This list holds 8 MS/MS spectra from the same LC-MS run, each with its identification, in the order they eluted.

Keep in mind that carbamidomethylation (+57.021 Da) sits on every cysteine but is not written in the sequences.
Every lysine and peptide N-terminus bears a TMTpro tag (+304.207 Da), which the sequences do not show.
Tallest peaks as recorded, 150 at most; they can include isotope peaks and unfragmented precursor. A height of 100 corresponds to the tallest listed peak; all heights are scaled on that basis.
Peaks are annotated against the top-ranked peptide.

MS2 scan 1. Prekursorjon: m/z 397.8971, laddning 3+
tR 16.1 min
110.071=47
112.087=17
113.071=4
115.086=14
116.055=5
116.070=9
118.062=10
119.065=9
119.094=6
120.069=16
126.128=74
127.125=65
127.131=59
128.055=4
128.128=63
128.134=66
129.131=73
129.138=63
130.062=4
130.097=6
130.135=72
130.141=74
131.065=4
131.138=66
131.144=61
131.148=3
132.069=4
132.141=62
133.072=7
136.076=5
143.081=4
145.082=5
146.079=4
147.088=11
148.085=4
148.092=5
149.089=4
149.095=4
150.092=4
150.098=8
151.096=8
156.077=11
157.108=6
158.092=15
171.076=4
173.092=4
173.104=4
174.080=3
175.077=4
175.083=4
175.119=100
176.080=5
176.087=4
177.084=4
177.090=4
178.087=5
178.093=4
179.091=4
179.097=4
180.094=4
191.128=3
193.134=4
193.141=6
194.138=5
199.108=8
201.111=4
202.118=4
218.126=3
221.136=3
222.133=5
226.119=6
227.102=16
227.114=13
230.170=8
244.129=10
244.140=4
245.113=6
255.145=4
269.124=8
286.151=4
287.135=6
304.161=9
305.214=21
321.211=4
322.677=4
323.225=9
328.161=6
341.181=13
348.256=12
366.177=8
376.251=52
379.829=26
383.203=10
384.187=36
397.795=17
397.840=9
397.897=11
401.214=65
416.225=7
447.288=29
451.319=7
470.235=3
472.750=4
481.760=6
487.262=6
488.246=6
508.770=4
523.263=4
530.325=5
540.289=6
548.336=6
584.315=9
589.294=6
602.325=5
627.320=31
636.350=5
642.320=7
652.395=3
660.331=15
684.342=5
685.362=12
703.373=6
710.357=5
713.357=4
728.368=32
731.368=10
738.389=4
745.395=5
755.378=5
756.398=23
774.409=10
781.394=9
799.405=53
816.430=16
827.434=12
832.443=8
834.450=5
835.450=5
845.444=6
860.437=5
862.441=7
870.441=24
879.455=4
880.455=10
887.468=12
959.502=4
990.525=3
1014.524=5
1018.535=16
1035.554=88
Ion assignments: 175.119 is y1, 304.161 is y2, 401.214 is y3, 201.111 is y3++, 322.677 is y5++, 745.395 is y6, 816.430 is y7, 376.251 is b1, 447.288 is b2, 548.336 is b3, 157.108 is y1-H2O, 158.092 is y1-NH3, 286.151 is y2-H2O, 287.135 is y2-NH3, 383.203 is y3-H2O, 384.187 is y3-NH3, 540.289 is y4-NH3, 627.320 is y5-NH3, 728.368 is y6-NH3, 799.405 is y7-NH3, 530.325 is b3-H2O, 348.256 is a1, 397.897 is precursor+++, 416.225 is int. ATSR, 470.235 is int. SRPE, 112.087 is immonium R-NH3, 305.214 is intact tag, 126.128 is reporter ion, 127.125 is reporter ion, 127.131 is reporter ion, 128.128 is reporter ion, 128.134 is reporter ion, 129.131 is reporter ion, 129.138 is reporter ion, 130.135 is reporter ion, 130.141 is reporter ion, 131.138 is reporter ion, 131.144 is reporter ion, 131.148 is reporter ion, 132.141 is reporter ion
Possible sequences:
1) AATSRPER - very high

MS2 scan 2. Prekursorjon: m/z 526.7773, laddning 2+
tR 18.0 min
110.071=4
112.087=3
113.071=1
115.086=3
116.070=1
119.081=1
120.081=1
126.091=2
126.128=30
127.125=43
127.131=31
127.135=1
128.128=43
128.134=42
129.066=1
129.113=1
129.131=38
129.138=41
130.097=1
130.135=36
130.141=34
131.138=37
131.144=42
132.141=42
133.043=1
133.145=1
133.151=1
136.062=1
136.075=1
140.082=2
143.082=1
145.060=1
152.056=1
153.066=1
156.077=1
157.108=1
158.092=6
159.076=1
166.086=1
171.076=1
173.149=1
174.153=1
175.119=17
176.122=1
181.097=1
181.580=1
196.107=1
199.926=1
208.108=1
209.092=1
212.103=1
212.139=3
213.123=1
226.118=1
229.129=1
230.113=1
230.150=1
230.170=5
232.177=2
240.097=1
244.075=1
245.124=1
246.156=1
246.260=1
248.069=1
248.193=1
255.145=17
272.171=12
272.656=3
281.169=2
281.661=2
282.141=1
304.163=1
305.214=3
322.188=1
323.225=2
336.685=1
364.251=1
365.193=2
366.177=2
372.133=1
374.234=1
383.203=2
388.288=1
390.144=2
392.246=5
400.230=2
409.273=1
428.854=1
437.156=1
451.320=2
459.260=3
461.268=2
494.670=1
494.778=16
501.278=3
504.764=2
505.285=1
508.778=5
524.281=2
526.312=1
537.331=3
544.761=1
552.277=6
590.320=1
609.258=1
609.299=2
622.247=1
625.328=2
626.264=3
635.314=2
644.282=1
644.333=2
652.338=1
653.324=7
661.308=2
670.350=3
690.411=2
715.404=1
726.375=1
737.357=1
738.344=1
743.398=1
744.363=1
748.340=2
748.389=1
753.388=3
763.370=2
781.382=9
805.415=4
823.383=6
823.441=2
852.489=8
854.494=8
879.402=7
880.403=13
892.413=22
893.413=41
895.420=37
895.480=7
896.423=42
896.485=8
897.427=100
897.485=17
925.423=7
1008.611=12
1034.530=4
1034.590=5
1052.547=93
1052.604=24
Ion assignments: 175.119 is y1, 272.171 is y2, 400.230 is y4, 501.278 is y5, 661.308 is y6, 392.246 is b1, 552.277 is b2, 653.324 is b3, 781.382 is b5, 157.108 is y1-H2O, 158.092 is y1-NH3, 255.145 is y2-NH3, 383.203 is y4-NH3, 644.282 is y6-NH3, 635.314 is b3-H2O, 763.370 is b5-H2O, 364.251 is a1, 524.281 is a2, 625.328 is a3, 753.388 is a5, 1052.547 is precursor, 112.087 is immonium R-NH3, 129.113 is immonium R, 133.043 is immonium C(cam), 305.214 is intact tag, 126.128 is reporter ion, 127.125 is reporter ion, 127.131 is reporter ion, 127.135 is reporter ion, 128.128 is reporter ion, 128.134 is reporter ion, 129.131 is reporter ion, 129.138 is reporter ion, 130.135 is reporter ion, 130.141 is reporter ion, 131.138 is reporter ion, 131.144 is reporter ion, 132.141 is reporter ion, 133.145 is reporter ion, 133.151 is reporter ion, 176.122 is y1 iso1
Possible sequences:
1) SCTGAPR - high

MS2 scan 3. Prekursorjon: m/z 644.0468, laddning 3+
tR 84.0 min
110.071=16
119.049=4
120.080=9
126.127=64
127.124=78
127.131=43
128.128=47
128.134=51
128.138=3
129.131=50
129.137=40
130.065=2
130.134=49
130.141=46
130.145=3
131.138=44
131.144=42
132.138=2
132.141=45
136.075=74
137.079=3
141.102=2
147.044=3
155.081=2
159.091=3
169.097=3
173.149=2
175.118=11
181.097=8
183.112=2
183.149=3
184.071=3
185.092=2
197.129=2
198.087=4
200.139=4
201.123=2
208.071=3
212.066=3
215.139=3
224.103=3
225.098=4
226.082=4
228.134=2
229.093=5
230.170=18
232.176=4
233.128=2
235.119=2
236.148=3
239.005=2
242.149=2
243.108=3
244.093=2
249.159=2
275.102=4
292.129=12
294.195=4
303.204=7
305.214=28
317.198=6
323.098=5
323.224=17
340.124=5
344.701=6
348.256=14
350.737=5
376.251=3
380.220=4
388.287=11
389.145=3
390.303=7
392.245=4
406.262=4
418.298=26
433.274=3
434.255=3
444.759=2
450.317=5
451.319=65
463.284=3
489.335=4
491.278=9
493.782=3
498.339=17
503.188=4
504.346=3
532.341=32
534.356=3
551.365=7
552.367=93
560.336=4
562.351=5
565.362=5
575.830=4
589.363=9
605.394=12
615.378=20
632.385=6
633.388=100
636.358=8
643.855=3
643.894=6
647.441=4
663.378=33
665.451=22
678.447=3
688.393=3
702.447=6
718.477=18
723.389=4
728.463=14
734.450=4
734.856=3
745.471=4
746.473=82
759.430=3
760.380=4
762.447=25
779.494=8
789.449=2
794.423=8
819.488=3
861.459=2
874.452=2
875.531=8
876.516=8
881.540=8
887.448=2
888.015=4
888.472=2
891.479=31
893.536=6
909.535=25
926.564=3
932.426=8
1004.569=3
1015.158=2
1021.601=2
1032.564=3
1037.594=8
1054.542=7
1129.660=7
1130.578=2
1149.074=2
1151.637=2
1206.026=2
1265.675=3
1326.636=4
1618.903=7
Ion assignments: 451.319 is y1, 552.367 is y2, 665.451 is y3, 779.494 is y4, 893.536 is y5, 1021.601 is y6, 418.298 is b1, 532.341 is b2, 633.388 is b3, 746.473 is b4, 909.535 is b5, 1037.594 is b6, 1151.637 is b7, 1265.675 is b8, 534.356 is y2-H2O, 647.441 is y3-H2O, 875.531 is y5-H2O, 876.516 is y5-NH3, 1004.569 is y6-NH3, 615.378 is b3-H2O, 728.463 is b4-H2O, 390.303 is a1, 504.346 is a2, 605.394 is a3, 718.477 is a4, 881.540 is a5, 197.129 is int. TI-H2O, 200.139 is int. NL-CO, 215.139 is int. TI, 228.134 is int. NL, 229.093 is int. NN, 243.108 is int. QN, 292.129 is int. YQ, 136.075 is immonium Y, 305.214 is intact tag, 126.127 is reporter ion, 127.124 is reporter ion, 127.131 is reporter ion, 128.128 is reporter ion, 128.134 is reporter ion, 128.138 is reporter ion, 129.131 is reporter ion, 129.137 is reporter ion, 130.134 is reporter ion, 130.141 is reporter ion, 130.145 is reporter ion, 131.138 is reporter ion, 131.144 is reporter ion, 132.138 is reporter ion, 132.141 is reporter ion, 137.079 is immonium Y iso1
Possible sequences:
1) LNTIYQNNLTK - very high

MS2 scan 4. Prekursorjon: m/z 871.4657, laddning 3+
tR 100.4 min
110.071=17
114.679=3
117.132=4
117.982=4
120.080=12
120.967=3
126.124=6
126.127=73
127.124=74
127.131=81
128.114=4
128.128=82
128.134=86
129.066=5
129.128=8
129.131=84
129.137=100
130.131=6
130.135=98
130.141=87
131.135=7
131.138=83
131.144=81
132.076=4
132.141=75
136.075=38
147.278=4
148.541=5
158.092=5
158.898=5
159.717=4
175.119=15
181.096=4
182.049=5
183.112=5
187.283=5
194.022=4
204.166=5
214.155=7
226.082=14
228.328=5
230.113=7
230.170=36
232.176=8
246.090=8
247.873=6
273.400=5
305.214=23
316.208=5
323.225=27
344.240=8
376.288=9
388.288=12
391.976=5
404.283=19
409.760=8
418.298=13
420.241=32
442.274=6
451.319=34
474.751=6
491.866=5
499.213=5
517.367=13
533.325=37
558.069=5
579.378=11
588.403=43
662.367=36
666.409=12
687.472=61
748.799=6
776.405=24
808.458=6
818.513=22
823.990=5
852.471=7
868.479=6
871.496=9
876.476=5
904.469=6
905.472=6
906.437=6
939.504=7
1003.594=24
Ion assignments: 451.319 is y1, 579.378 is y2, 666.409 is y3, 852.471 is y5, 939.504 is y6, 404.283 is b1, 517.367 is b2, 588.403 is b3, 687.472 is b4, 818.513 is b5, 1003.594 is b7, 376.288 is a1, 305.214 is intact tag, 126.124 is reporter ion, 126.127 is reporter ion, 127.124 is reporter ion, 127.131 is reporter ion, 128.128 is reporter ion, 128.134 is reporter ion, 129.128 is reporter ion, 129.131 is reporter ion, 129.137 is reporter ion, 130.131 is reporter ion, 130.135 is reporter ion, 130.141 is reporter ion, 131.135 is reporter ion, 131.138 is reporter ion, 131.144 is reporter ion, 132.141 is reporter ion
Possible sequences:
1) VIAVMNAVEENQASGESQK - very high

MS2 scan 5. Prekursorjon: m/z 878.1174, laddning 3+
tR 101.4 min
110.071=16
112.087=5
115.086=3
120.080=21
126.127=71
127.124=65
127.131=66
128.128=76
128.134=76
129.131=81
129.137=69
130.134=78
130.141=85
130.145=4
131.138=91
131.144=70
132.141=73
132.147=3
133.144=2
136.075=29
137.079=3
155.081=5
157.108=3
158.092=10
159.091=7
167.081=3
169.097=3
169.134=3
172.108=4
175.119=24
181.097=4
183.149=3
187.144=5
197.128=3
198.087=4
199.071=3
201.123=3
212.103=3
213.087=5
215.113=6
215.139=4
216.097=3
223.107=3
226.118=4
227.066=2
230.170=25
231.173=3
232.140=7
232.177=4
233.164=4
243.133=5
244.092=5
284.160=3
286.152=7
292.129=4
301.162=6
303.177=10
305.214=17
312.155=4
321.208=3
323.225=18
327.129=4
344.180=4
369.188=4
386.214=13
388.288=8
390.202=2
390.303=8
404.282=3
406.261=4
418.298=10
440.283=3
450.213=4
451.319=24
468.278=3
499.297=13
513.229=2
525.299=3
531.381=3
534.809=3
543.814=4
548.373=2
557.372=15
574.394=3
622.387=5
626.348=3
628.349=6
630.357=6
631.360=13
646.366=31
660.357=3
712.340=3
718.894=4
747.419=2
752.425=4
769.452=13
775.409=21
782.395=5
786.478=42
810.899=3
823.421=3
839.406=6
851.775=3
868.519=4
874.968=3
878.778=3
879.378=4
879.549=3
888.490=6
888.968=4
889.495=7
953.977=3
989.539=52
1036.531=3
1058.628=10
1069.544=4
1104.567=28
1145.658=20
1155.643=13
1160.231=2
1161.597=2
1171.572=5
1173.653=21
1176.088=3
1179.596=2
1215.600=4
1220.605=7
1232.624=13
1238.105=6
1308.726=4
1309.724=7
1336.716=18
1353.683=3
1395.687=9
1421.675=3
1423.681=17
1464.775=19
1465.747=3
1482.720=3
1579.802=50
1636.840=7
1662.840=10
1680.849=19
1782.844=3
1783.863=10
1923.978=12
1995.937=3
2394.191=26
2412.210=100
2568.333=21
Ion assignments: 175.119 is y1, 232.140 is y2, 303.177 is y3, 450.213 is y4, 839.406 is y7, 418.298 is b1, 574.394 is b2, 786.478 is b4, 543.814 is b7++, 1173.653 is b8, 1336.716 is b9, 1464.775 is b10, 1579.802 is b11, 1680.849 is b12, 157.108 is y1-H2O, 158.092 is y1-NH3, 215.113 is y2-NH3, 286.152 is y3-NH3, 386.214 is y4-CH4SO, 499.297 is y5-CH4SO, 646.366 is y6-CH4SO, 775.409 is y7-CH4SO, 888.490 is y8-CH4SO, 989.539 is y9-CH4SO, 1104.567 is y10-CH4SO, 1232.624 is y11-CH4SO, 1395.687 is y12-CH4SO, 1482.720 is y13-CH4SO, 557.372 is b2-NH3, 769.452 is b4-NH3, 868.519 is b5-NH3, 534.809 is b7-H2O++, 1155.643 is b8-H2O, 1662.840 is b12-H2O, 1220.605 is b19-H2O++, 390.303 is a1, 1145.658 is a8, 1308.726 is a9, 312.155 is int. PDV, 344.180 is int. TLE, 369.188 is int. RPD, 390.202 is int. LEF, 513.229 is int. PDVNS, 112.087 is immonium R-NH3, 120.080 is immonium F, 136.075 is immonium Y, 305.214 is intact tag, 126.127 is reporter ion, 127.124 is reporter ion, 127.131 is reporter ion, 128.128 is reporter ion, 128.134 is reporter ion, 129.131 is reporter ion, 129.137 is reporter ion, 130.134 is reporter ion, 130.141 is reporter ion, 130.145 is reporter ion, 131.138 is reporter ion, 131.144 is reporter ion, 132.141 is reporter ion, 132.147 is reporter ion, 133.144 is reporter ion, 137.079 is immonium Y iso1
Possible sequences:
1) LRPDVNSSYQDTLEFLM[Oxidation]AGR - very high

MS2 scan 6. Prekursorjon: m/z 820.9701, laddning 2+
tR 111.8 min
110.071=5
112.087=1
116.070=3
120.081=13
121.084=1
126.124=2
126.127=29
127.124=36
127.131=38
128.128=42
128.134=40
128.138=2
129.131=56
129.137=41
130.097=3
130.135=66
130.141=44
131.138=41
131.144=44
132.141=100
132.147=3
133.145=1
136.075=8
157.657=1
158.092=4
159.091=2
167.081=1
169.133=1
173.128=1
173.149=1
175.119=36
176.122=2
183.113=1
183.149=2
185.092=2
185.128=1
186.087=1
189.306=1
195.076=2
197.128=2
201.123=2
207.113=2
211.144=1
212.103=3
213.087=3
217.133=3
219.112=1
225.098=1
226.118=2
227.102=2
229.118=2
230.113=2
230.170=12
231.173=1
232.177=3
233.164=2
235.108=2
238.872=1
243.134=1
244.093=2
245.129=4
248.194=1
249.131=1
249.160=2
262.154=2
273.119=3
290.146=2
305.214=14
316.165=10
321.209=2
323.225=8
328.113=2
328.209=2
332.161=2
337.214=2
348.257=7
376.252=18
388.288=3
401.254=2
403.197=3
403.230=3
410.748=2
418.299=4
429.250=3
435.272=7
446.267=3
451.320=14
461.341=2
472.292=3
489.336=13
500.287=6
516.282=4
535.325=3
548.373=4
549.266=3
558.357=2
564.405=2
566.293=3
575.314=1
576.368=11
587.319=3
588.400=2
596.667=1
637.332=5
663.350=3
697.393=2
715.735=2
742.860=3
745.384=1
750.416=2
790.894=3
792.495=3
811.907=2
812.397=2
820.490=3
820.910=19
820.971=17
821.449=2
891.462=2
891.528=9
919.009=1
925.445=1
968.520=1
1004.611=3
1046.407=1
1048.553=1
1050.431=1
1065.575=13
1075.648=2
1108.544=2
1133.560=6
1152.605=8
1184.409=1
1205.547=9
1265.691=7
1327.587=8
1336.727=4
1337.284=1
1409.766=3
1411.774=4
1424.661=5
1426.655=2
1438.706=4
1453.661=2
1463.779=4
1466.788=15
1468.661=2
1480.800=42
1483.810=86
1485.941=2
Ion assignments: 175.119 is y1, 290.146 is y2, 403.230 is y3, 566.293 is y4, 637.332 is y5, 750.416 is y6, 968.520 is y8, 1065.575 is y9, 1152.605 is y10, 1265.691 is y11, 376.252 is b1, 489.336 is b2, 576.368 is b3, 891.528 is b6, 1004.611 is b7, 1075.648 is b8, 158.092 is y1-NH3, 273.119 is y2-NH3, 549.266 is y4-NH3, 1048.553 is y9-NH3, 558.357 is b3-H2O, 348.257 is a1, 461.341 is a2, 548.373 is a3, 820.971 is precursor++, 316.165 is int. PFA, 332.161 is int. SPF, 403.197 is int. SPFA, 429.250 is int. PFAI, 500.287 is int. PFAIA, 663.350 is int. PFAIAY, 112.087 is immonium R-NH3, 120.081 is immonium F, 136.075 is immonium Y, 305.214 is intact tag, 126.124 is reporter ion, 126.127 is reporter ion, 127.124 is reporter ion, 127.131 is reporter ion, 128.128 is reporter ion, 128.134 is reporter ion, 128.138 is reporter ion, 129.131 is reporter ion, 129.137 is reporter ion, 130.135 is reporter ion, 130.141 is reporter ion, 131.138 is reporter ion, 131.144 is reporter ion, 132.141 is reporter ion, 132.147 is reporter ion, 133.145 is reporter ion, 121.084 is immonium F iso1, 176.122 is y1 iso1
Possible sequences:
1) ALSPFAIAYLDR - very high

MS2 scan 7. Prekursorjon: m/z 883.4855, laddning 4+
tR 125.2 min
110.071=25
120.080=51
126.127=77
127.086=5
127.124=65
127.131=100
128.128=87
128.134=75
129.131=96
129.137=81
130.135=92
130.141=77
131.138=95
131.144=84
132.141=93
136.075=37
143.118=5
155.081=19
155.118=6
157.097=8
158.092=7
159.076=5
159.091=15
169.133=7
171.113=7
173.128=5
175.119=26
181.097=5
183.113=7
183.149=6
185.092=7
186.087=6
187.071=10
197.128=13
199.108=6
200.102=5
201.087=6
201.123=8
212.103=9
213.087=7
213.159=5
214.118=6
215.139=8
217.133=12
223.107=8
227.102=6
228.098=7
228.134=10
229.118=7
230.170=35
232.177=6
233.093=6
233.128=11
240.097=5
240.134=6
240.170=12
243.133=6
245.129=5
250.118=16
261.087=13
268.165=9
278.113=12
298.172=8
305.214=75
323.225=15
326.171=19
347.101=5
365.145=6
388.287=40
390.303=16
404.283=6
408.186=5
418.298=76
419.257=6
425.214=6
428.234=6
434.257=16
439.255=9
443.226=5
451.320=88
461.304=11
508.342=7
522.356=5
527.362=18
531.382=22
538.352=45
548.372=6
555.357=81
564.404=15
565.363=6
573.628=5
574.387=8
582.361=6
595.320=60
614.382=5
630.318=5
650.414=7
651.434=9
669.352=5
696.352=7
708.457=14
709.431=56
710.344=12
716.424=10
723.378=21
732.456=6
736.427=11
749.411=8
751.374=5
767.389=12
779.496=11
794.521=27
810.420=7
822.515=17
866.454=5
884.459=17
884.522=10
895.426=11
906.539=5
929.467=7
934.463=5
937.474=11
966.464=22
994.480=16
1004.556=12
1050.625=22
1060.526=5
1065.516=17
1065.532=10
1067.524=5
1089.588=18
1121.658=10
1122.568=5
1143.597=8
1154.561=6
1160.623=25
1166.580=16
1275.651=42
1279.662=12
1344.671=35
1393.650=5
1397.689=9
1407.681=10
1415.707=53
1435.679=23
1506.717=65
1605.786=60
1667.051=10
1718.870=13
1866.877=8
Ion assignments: 175.119 is y1, 425.214 is y3, 595.320 is y5, 710.344 is y6, 937.474 is y8, 418.298 is b1, 555.357 is b2, 709.431 is b4, 822.515 is b5, 1050.625 is b7, 1121.658 is b8, 1667.051 is b10, 158.092 is y1-NH3, 408.186 is y3-NH3, 390.303 is a1, 527.362 is a2, 794.521 is a5, 268.165 is int. PGI, 732.456 is int. DAIK, 110.071 is immonium H, 120.080 is immonium F, 136.075 is immonium Y, 305.214 is intact tag, 126.127 is reporter ion, 127.124 is reporter ion, 127.131 is reporter ion, 128.128 is reporter ion, 128.134 is reporter ion, 129.131 is reporter ion, 129.137 is reporter ion, 130.135 is reporter ion, 130.141 is reporter ion, 131.138 is reporter ion, 131.144 is reporter ion, 132.141 is reporter ion
Possible sequences:
1) LHPGIIDAIKPFLDYYEQVDGISYR - very high

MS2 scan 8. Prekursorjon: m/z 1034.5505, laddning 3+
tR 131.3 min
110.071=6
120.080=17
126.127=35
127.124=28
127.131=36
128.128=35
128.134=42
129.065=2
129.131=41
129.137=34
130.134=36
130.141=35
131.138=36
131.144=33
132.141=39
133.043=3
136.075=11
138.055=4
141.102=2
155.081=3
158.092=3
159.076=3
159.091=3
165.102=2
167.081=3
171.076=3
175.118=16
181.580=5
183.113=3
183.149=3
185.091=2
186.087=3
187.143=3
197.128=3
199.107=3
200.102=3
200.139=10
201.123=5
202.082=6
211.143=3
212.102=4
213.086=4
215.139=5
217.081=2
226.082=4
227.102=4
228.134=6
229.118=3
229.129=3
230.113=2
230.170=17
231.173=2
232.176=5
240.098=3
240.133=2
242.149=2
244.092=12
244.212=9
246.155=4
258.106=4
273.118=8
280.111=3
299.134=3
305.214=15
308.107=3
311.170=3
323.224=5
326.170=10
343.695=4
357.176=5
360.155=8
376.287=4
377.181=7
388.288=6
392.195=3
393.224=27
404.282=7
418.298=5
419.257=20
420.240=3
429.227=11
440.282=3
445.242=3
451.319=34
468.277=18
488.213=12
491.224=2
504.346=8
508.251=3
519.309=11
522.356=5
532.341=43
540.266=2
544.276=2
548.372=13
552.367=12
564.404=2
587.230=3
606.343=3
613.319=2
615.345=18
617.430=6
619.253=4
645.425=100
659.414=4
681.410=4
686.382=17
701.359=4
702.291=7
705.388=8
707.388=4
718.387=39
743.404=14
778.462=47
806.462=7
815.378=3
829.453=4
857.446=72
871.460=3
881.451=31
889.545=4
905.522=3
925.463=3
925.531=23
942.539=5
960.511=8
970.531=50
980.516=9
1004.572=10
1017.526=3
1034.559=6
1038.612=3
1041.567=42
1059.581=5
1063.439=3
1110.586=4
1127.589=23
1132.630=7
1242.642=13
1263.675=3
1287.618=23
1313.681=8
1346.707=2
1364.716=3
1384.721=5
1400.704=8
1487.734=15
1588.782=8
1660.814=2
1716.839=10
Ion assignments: 451.319 is y1, 552.367 is y2, 681.410 is y3, 778.462 is y4, 925.531 is y5, 1038.612 is y6, 419.257 is b1, 532.341 is b2, 645.425 is b3, 889.545 is b5, 1004.572 is b6, 1132.630 is b7, 1263.675 is b8, 1364.716 is b9, 1346.707 is b9-H2O, 504.346 is a2, 617.430 is a3, 357.176 is int. LNE, 360.155 is int. PFD, 488.213 is int. PFDQ, 619.253 is int. PFDQM, 120.080 is immonium F, 305.214 is intact tag, 126.127 is reporter ion, 127.124 is reporter ion, 127.131 is reporter ion, 128.128 is reporter ion, 128.134 is reporter ion, 129.131 is reporter ion, 129.137 is reporter ion, 130.134 is reporter ion, 130.141 is reporter ion, 131.138 is reporter ion, 131.144 is reporter ion, 132.141 is reporter ion
Possible sequences:
1) NIIPFDQMTIDDLNEIFPETK - very high
Further peaks fit a co-eluting peptide: YFAGNLASGGAAGATSLCFVYPLDFAR [z=3] - 175.118 is y1, 246.155 is y2, 393.224 is y3, 508.251 is y4, 615.345 is b2, 686.382 is b3, 718.387 is y6, 743.404 is b4, 857.446 is b5, 881.451 is y7, 970.531 is b6, 980.516 is y8, 1041.567 is b7, 1127.589 is y9, 1242.642 is b10, 1287.618 is y10, 1313.681 is b11, 1384.721 is b12, 1400.704 is y11, 1487.734 is y12, 1588.782 is y13, 1716.839 is y15

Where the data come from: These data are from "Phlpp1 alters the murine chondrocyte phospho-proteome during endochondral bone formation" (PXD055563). The sample is from Mus musculus. Sample details: material: chondrocytes; extract: total protein (unenriched); fraction: 06. Protease used: trypsin. Measurements were performed with Orbitrap Fusion Lumos as the instrument.